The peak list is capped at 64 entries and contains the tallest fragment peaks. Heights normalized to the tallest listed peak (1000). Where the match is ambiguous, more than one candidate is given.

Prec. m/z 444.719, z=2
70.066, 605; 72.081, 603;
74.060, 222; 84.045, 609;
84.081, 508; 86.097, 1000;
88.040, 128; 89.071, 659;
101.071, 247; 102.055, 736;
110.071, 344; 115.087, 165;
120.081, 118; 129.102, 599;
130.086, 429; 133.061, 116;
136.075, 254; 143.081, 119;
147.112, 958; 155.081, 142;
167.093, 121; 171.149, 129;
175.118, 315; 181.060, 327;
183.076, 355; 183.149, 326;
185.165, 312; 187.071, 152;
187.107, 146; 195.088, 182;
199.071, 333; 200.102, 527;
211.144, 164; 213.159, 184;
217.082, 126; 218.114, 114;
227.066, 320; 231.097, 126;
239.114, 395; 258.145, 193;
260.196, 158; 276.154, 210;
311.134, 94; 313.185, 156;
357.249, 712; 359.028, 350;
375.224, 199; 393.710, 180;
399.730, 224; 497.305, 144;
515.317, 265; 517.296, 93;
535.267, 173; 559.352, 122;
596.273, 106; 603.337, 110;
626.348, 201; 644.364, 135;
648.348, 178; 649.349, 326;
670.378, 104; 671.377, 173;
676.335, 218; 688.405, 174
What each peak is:
- 70.066: imm(P)
- 74.060: imm(T)
- 84.045: imm(E-H2O)
- 84.081: imm(K-NH3)
- 86.097: imm(L/I)
- 88.040: imm(D)
- 102.055: a1
- 129.102: y1-H2O
- 130.086: y1-NH3
- 147.112: y1
- 217.082: a2
- 227.066: b2-H2O
- 260.196: y2
- 357.249: y3
- 497.305: y5-H2O
- 515.317: y5
- 626.348: y6-H2O
- 644.364: y6
Best hit: EDEGTPIK
Estimated probability: 0.99
Other possibilities: none
Modifications: none | Elemental formula: C37H61N9O16 | Share of listed intensity explained: 43% | Bond coverage: 5 of 7 | Source protein: Sodium channel protein type 2 subunit alpha (Scn2a, B1AWN6) | Protein's organism: Mus musculus | Observed mass: 887.423 Da | Order taken from the database: E1-D2, G4-T5

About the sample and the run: Taxon: Mus musculus. Experimental condition: genotype: wild type. Proteins were cut into peptides with trypsin. The fragmentation method was HCD, and the measurements were made on Q Exactive Plus.